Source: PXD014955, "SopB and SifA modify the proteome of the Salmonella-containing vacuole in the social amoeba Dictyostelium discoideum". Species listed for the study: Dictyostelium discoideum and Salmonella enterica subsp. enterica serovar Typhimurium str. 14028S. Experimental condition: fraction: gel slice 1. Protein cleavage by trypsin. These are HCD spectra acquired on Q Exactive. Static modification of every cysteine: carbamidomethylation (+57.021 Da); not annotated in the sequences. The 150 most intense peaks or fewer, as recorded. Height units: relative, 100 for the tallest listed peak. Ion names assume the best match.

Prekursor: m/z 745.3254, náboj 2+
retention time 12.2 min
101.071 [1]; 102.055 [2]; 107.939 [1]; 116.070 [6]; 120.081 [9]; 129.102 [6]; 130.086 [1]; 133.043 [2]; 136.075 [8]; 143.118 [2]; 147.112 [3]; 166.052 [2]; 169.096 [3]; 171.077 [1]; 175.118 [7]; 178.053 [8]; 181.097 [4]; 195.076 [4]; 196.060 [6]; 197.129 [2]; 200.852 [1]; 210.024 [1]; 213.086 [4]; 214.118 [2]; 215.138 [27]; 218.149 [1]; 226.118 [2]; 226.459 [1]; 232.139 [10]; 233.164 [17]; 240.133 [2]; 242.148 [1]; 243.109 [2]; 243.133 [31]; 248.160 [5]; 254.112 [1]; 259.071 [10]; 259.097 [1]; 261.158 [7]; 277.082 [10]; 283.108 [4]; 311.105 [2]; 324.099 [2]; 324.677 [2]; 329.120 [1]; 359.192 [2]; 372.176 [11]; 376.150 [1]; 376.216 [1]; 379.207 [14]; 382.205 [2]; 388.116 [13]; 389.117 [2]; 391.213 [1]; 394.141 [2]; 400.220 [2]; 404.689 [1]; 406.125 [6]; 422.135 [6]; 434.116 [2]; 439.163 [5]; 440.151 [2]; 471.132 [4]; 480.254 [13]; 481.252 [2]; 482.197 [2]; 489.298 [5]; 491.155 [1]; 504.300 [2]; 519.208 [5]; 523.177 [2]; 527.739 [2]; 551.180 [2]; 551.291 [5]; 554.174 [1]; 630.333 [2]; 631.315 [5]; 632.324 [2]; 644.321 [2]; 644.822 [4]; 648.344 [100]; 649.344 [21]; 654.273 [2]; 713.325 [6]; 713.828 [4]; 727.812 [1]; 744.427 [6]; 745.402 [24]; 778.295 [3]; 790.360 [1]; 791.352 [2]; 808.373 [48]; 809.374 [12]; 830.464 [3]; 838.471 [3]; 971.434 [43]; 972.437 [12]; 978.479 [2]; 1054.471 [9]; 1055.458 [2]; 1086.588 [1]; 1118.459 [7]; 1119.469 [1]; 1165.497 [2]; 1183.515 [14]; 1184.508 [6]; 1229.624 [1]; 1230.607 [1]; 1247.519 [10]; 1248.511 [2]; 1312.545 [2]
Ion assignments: y(1) +R 175.118, y(2) +G 232.139, y(3) +F 379.207, y(4) +T 480.254, y(5) +A 551.291, y(6) +P 648.344, y(6)^2+ 324.677, y(7) +C 808.373, y(7)^2+ 404.689, y(8) +Y 971.434, y(9) +M(+15.99) 1118.459, y(10) +E 1247.519, b(2) +IE 243.133, b(3) +E 372.176, b(4) +M(+15.99) 519.208, y(6)-H2O 630.333, y(6)-NH3 631.315, y(7)-H2O 790.360, y(7)-NH3 791.352, y(9)-CH4SO 1054.471, y(10)-CH4SO 1183.515, a(2) 215.138, precursor-CH4SO^2+ 713.325, internal PA 169.096, internal EM(+15.99)-H2O 259.071, internal EM(+15.99) 277.082, internal M(+15.99)Y-CO 283.108, internal M(+15.99)Y 311.105, internal YC 324.099, internal EEM(+15.99)-H2O 388.116, internal EEM(+15.99) 406.125, internal M(+15.99)YC 471.132, Imm-E 102.055, Imm-F 120.081, Imm-C(cam) 133.043, Imm-Y 136.075, internal EEM(+15.99)-H2O iso1 389.117, y(6)-NH3 iso1 632.324, y(6) iso1 649.344, precursor-CH4SO^2+ iso1 713.828, y(7) iso1 809.374, y(8) iso1 972.437, y(9) iso1 1119.469, y(10)-CH4SO iso1 1184.508
Assignment: IEEM(+15.99)YCPATFGR, very strong
Modified residues: oxidation on M4; Formula: C64H96N16O21S2; Calculated monoisotopic mass: 1488.6377 Da; Precursor mass error: -1.0 ppm; Share of listed intensity explained: 72%; From protein: Ubiquitin domain-containing protein (DDB_G0269462, Q55DZ2); Species: Dictyostelium discoideum; Order taken from the database: I1-E2